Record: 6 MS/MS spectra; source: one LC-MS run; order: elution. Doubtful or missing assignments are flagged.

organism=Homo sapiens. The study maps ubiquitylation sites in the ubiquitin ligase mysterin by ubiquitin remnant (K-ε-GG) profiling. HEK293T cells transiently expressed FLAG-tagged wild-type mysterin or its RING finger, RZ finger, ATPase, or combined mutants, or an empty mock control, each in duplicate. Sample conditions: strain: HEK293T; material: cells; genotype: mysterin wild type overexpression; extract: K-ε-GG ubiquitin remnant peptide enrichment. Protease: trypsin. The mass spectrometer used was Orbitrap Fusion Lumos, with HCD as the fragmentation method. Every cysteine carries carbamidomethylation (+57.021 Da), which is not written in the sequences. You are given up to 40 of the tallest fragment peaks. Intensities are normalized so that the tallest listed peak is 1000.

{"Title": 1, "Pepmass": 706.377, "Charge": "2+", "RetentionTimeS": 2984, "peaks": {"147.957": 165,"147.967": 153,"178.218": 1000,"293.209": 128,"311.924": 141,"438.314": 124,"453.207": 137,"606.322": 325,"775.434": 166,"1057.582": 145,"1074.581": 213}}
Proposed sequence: SLHDALCVVK(+114.04)R
ID confidence: highly likely, 90%
Next best: none close
Annotation: 775.434 = y5 | 1074.581 = y8 | 606.322 = y9++ | 453.207 = b4

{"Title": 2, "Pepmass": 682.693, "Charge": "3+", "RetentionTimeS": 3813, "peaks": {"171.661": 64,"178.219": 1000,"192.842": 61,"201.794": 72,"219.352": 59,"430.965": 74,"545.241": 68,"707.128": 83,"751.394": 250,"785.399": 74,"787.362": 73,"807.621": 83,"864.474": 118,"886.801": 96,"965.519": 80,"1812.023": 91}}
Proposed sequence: K(+114.04)FSNQYKATIGADFLTK
ID confidence: about even, 40%
Next best: KFSNQYK(+114.04)ATIGADFLTK - less likely, 20%
Annotation (top candidate): 751.394 = y7 | 864.474 = y8 | 965.519 = y9

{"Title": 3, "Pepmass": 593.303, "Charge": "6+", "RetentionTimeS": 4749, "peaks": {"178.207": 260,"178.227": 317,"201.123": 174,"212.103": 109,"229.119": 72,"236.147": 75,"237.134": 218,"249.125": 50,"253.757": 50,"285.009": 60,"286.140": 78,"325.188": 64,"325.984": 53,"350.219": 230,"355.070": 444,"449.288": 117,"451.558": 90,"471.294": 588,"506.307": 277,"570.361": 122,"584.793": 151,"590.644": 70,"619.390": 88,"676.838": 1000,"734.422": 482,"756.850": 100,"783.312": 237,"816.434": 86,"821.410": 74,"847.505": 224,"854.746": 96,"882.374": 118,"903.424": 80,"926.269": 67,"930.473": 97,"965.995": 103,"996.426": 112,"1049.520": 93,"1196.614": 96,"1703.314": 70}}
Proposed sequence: VHLVGIDIFTGKK(+114.04)YEDICPSTHNMDVPNIK
ID confidence: about even, 45%
Next best: VHLVGIDIFTGK(+114.04)KYEDICPSTHNMDVPNIK - about even, 45%
Annotation (top candidate): 471.294 = y4 | 236.147 = y4++ | 570.361 = y5 | 816.434 = y7 | 930.473 = y8 | 584.793 = y10++ | 676.838 = y12++ | 451.558 = y12+++ | 756.850 = y13++ | 903.424 = y22+++ | 237.134 = b2 | 350.219 = b3 | 449.288 = b4 | 506.307 = b5 | 619.390 = b6 | 734.422 = b7 | 847.505 = b8 | 1049.520 = y9-H2O | 201.123 = ID-CO internal | 212.103 = PN internal | 229.119 = ID internal | 249.125 = FT internal | 286.140 = GID internal | 325.188 = PNI internal

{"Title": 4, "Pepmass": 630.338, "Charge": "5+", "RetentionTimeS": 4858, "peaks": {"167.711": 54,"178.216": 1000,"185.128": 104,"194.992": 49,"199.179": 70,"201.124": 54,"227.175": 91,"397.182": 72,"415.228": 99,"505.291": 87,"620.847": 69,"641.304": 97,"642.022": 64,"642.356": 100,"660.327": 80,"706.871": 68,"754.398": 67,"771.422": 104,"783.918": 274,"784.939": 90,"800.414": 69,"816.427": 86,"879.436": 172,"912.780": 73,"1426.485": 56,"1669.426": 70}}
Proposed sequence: HSATPFLK(+114.04)VEPFLPGHYEVLDLKPNGK
ID confidence: highly likely, 90%
Next best: none close
Annotation: 415.228 = y4 | 771.422 = y7 | 706.871 = y12++ | 783.918 = y14++ | 642.022 = y17+++ | 397.182 = b4 | 641.304 = b6 | 754.398 = b7 | 642.356 = y17+++ isotope

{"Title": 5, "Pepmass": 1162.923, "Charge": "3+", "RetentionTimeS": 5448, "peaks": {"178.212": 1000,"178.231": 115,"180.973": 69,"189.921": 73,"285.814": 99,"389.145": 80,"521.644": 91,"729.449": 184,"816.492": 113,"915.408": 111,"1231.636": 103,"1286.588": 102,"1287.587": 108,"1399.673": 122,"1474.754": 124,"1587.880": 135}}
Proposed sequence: IYHCNINSQGVICLDILK(+114.04)DNWSPALTISK
ID confidence: about even, 60%
Next best: none close
Annotation: 729.449 = y7 | 816.492 = y8 | 1231.636 = y11 | 915.408 = b7 | 1286.588 = b11 | 1399.673 = b12 | 389.145 = CLD internal | 1287.587 = b11 isotope

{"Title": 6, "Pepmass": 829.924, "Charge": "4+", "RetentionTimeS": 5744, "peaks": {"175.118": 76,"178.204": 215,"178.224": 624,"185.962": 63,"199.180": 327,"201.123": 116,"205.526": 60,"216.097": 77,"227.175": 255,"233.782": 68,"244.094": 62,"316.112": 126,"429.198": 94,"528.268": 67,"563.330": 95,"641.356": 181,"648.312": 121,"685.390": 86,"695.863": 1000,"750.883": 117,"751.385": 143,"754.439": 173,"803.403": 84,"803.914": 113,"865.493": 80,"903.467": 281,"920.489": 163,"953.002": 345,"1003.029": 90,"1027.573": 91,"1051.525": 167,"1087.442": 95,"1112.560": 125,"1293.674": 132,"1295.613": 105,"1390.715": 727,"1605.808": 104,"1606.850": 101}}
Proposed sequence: LIVDEAINEDNSVVSLSQPK(+114.04)MDELQLFR
ID confidence: highly likely, 90%
Next best: none close
Annotation: 175.118 = y1 | 563.330 = y4 | 920.489 = y7 | 1051.525 = y8 | 1293.674 = y9 | 1390.715 = y10 | 695.863 = y10++ | 1605.808 = y12 | 803.403 = y12++ | 903.467 = y14++ | 953.002 = y15++ | 227.175 = b2 | 641.356 = b6 | 754.439 = b7 | 1112.560 = b10 | 750.883 = y11-H2O++ | 751.385 = y11-NH3++ | 1295.613 = b12-H2O | 199.180 = a2 | 201.123 = SL internal | 216.097 = SQ internal | 244.094 = NE internal | 316.112 = DEA internal | 429.198 = DEAI internal